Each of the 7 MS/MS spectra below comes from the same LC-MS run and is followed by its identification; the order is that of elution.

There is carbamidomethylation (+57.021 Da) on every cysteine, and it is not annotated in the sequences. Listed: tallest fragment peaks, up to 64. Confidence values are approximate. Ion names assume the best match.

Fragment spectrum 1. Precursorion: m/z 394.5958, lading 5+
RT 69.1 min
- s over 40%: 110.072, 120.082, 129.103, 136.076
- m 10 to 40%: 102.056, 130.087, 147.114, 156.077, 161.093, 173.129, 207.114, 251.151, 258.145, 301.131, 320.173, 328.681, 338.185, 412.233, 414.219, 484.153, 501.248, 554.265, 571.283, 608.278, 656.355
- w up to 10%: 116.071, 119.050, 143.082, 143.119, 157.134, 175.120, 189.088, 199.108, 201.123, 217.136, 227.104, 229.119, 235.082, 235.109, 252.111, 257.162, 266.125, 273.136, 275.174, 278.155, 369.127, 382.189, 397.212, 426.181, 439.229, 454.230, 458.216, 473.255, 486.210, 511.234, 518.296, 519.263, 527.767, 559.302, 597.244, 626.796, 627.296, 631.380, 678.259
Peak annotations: 102.056 [imm. E] | 110.072 [imm. H] | 120.082 [imm. F] | 129.103 [y(1)-H2O] | 130.087 [y(1)-NH3] | 136.076 [imm. Y] | 147.114 [y(1)] | 161.093 [a(2)] | 173.129 [internal SL-CO] | 189.088 [b(2)] | 199.108 [internal PE-CO] | 201.123 [internal SL] | 207.114 [internal SF-CO] | 227.104 [internal PE] | 235.109 [internal SF] | 251.151 [internal LH] | 252.111 [internal NH] | 257.162 [y(2)-H2O] | 258.145 [y(2)-NH3] | 266.125 [internal HQ] | 273.136 [internal HY-CO] | 275.174 [y(2)] | 301.131 [internal HY] | 320.173 [internal SLH-H2O] | 328.681 [y(5)++] | 338.185 [internal SLH] | 382.189 [internal HPF] | 397.212 [y(6)++] | 412.233 [y(3)] | 414.219 [internal LHY] | 439.229 [b(4)] | 454.230 [y(7)++] | 458.216 [b(8)++] | 486.210 [internal SFNH] | 501.248 [internal SLHY] | 527.767 [y(8)++] | 559.302 [y(4)] | 571.283 [y(9)++] | 626.796 [y(10)-H2O++] | 627.296 [y(10)-NH3++] | 656.355 [y(5)]
Suggested sequence: TSLHYPESFNHPFHQK
Certainty: secure, 99%

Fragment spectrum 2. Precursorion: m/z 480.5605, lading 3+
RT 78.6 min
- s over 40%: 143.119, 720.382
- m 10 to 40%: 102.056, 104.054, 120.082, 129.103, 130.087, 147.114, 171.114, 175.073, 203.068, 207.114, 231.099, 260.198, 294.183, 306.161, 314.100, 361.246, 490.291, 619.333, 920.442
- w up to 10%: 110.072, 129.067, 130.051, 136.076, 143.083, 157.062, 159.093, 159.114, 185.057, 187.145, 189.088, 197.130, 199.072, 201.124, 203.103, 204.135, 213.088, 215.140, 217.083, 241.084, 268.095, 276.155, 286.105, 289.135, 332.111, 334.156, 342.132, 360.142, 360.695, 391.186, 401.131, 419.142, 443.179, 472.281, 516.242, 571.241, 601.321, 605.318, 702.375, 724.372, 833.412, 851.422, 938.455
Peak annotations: 102.056 [imm. E] | 104.054 [imm. M] | 129.103 [y(1)-H2O] | 130.087 [y(1)-NH3] | 143.119 [a(2)] | 147.114 [y(1)] | 171.114 [b(2)] | 175.073 [internal N[+0.9840]S-CO] | 185.057 [internal N[+0.9840]S-H2O] | 187.145 [internal TL-CO] | 189.088 [internal SE-CO] | 197.130 [internal TL-H2O] | 199.072 [internal SE-H2O] | 203.068 [internal N[+0.9840]S] | 203.103 [internal TE-CO] | 213.088 [internal TE-H2O] | 215.140 [internal TL] | 217.083 [internal SE] | 231.099 [internal TE] | 260.198 [y(2)] | 314.100 [internal N[+0.9840]SE-H2O] | 332.111 [internal N[+0.9840]SE] | 342.132 [internal TEE-H2O] | 360.142 [internal TEE] | 360.695 [y(6)++] | 361.246 [y(3)] | 419.142 [internal N[+0.9840]SES] | 472.281 [y(4)-H2O] | 490.291 [y(4)] | 571.241 [b(6)-H2O] | 601.321 [y(5)-H2O] | 619.333 [y(5)] | 702.375 [y(6)-H2O] | 720.382 [y(6)] | 833.412 [y(7)-H2O] | 851.422 [y(7)] | 920.442 [y(8)-H2O] | 938.455 [y(8)]
Suggested sequence: GLN[+0.9840]SESMTEETLK
Certainty: secure, 99%

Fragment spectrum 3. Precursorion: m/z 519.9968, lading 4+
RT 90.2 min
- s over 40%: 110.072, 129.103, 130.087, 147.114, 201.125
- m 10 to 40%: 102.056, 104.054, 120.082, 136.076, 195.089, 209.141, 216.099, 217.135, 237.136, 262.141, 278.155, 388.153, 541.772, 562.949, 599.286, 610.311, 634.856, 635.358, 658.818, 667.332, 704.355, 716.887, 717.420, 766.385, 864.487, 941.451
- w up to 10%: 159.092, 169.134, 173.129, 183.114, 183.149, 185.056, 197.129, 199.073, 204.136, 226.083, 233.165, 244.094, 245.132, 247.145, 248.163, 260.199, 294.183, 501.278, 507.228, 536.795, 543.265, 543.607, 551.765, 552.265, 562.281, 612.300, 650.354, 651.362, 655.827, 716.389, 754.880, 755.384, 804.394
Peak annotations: 102.056 [imm. E] | 104.054 [imm. M] | 110.072 [imm. H] | 129.103 [y(1)-H2O] | 130.087 [y(1)-NH3] | 136.076 [imm. Y] | 147.114 [y(1)] | 216.099 [a(2)] | 226.083 [b(2)-H2O] | 244.094 [b(2)] | 278.155 [y(2)] | 541.772 [y(9)++] | 599.286 [y(10)++] | 655.827 [y(11)++] | 704.355 [y(12)++] | 754.880 [y(13)++] | 755.384 [y(13)++ M+1]
Suggested sequence: NEMGHTPLDYAREGEVMK
Certainty: probable, 90%

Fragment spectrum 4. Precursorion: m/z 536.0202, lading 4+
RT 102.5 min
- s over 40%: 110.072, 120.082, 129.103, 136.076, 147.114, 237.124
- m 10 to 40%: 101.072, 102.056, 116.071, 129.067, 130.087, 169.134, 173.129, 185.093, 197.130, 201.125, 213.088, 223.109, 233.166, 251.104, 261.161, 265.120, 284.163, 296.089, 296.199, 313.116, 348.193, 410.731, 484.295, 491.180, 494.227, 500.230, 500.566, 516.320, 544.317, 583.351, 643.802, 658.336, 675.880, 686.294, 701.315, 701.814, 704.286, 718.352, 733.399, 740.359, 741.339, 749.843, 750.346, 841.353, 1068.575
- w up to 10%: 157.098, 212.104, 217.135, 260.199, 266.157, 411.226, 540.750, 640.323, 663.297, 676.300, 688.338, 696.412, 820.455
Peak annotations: 110.072 [imm. H] | 120.082 [imm. F] | 129.103 [y(1)-H2O] | 130.087 [y(1)-NH3] | 136.076 [imm. Y] | 147.114 [y(1)] | 157.098 [internal SP-CO] | 169.134 [internal PV-CO] | 173.129 [internal LS-CO] | 185.093 [internal SP] | 197.130 [internal PV] | 201.125 [internal LS] | 212.104 [internal PN] | 213.088 [internal PN[+0.9840]] | 233.166 [a(2)] | 261.161 [b(2)] | 284.163 [internal SPV] | 296.199 [internal PVV] | 348.193 [b(3)] | 411.226 [internal VVPN[+0.9840]] | 491.180 [internal PN[+0.9840]YD] | 500.230 [y(12)+++] | 500.566 [y(12)+++ M+1] | 516.320 [a(5)] | 544.317 [b(5)] | 643.802 [y(10)++] | 658.336 [y(5)] | 701.315 [y(11)++] | 701.814 [y(11)++ M+1] | 749.843 [y(12)++] | 750.346 [y(12)++ M+1]
Suggested sequence: FLSPVVPN[+0.9840]YDNVHPNYHK
Certainty: probable, 85%
Could also be: anything else (outside chance, 15%)

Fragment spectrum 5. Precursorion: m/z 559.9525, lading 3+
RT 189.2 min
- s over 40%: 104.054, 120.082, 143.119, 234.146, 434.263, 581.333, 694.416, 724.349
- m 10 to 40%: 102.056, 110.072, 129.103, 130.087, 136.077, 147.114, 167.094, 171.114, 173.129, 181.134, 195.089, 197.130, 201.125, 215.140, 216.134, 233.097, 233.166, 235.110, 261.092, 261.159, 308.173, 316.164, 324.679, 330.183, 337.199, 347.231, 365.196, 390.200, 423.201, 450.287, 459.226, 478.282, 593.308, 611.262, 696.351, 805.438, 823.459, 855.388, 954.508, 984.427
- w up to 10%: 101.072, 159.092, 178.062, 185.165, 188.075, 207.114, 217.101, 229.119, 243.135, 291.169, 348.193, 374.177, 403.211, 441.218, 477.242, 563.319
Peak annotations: 102.056 [imm. E] | 104.054 [imm. M] | 110.072 [imm. H] | 120.082 [imm. F] | 129.103 [y(1)-H2O] | 130.087 [y(1)-NH3] | 143.119 [a(2)] | 147.114 [y(1)] | 167.094 [internal GH-CO] | 171.114 [b(2)] | 173.129 [internal SI-CO] | 195.089 [internal GH] | 201.125 [internal SI] | 207.114 [internal FS-CO] | 215.140 [internal EL-CO] | 216.134 [y(2)-H2O] | 217.101 [internal FS-H2O] | 229.119 [internal IN[+0.9840]] | 233.097 [internal ME-CO] | 233.166 [internal LF-CO] | 234.146 [y(2)] | 235.110 [internal FS] | 243.135 [internal EL] | 261.092 [internal ME] | 261.159 [internal LF] | 291.169 [y(5)++] | 308.173 [internal LGH] | 330.183 [internal LFS-H2O] | 337.199 [a(4)] | 347.231 [y(3)] | 348.193 [internal LFS] | 365.196 [b(4)] | 374.177 [internal MEL] | 423.201 [internal GHIN[+0.9840]] | 434.263 [y(4)] | 450.287 [a(5)] | 478.282 [b(5)] | 563.319 [y(5)-H2O] | 581.333 [y(5)] | 593.308 [b(6)] | 694.416 [y(6)] | 696.351 [a(7)] | 724.349 [b(7)] | 823.459 [y(7)] | 855.388 [b(8)] | 954.508 [y(8)] | 984.427 [b(9)]
Suggested sequence: GLGHIN[+0.9840]MMELFSISK
Certainty: secure, 99%

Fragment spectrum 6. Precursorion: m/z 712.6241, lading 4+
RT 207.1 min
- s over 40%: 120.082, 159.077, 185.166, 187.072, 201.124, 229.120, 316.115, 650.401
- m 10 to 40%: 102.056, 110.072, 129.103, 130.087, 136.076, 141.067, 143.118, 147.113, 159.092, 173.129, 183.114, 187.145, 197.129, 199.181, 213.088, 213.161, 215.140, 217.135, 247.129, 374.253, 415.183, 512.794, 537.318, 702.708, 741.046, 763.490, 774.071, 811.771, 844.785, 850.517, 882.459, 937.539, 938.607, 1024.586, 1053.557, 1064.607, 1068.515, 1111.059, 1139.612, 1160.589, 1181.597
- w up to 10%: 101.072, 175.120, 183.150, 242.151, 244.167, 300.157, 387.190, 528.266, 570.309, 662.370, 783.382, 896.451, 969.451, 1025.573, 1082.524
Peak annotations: 102.056 [imm. E] | 129.103 [y(1)-H2O] | 130.087 [y(1)-NH3] | 136.076 [imm. Y] | 147.113 [y(1)] | 159.077 [a(2)] | 159.092 [imm. W] | 173.129 [internal SI-CO] | 183.114 [internal SI-H2O] | 185.166 [internal VI-CO] | 187.072 [b(2)] | 201.124 [internal SI] | 213.161 [internal VI] | 229.120 [internal EV] | 300.157 [internal AEV] | 316.115 [b(3)] | 374.253 [y(3)] | 387.190 [a(4)] | 415.183 [b(4)] | 512.794 [y(9)++] | 528.266 [b(5)] | 537.318 [y(4)] | 570.309 [y(10)++] | 650.401 [y(5)] | 662.370 [y(12)++] | 702.708 [y(18)+++] | 741.046 [y(19)+++] | 763.490 [y(6)] | 774.071 [y(20)+++] | 811.771 [y(21)+++] | 844.785 [y(22)+++] | 850.517 [y(7)] | 882.459 [y(16)++] | 937.539 [y(8)] | 1024.586 [y(9)] | 1053.557 [y(18)++] | 1111.059 [y(19)++] | 1139.612 [y(10)] | 1181.597 [b(10)]
Suggested sequence: DAEVIVDWRPLDDALDSSSILYARK
Certainty: secure, 99%

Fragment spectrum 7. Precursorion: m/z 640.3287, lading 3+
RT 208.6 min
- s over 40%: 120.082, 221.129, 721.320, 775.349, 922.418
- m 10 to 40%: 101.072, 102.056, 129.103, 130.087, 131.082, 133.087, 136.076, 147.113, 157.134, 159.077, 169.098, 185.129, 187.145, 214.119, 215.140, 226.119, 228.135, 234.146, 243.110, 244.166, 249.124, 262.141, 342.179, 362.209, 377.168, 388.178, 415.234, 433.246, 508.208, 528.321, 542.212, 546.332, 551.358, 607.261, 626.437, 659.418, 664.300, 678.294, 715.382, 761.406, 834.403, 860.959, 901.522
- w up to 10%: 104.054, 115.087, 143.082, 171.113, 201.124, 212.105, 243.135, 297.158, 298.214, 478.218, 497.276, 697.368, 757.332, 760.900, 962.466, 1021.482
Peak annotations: 102.056 [imm. E] | 104.054 [imm. M] | 120.082 [imm. F] | 129.103 [y(1)-H2O] | 130.087 [y(1)-NH3] | 131.082 [a(2)] | 147.113 [y(1)] | 159.077 [b(2)] | 214.119 [internal GGV] | 226.119 [internal GPA] | 228.135 [a(3)] | 262.141 [y(2)] | 297.158 [internal GPAA] | 377.168 [y(3)] | 497.276 [b(6)] | 508.208 [y(4)] | 664.300 [y(6)] | 697.368 [b(8)-H2O] | 715.382 [b(8)] | 721.320 [y(7)] | 834.403 [y(8)] | 962.466 [y(10)]
Suggested sequence: TGPAAVFALEGALGGVMDDK
Certainty: secure, 99%

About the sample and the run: The sample derives from Homo sapiens. Digestion was done with trypsin. Fragmentation type: HCD.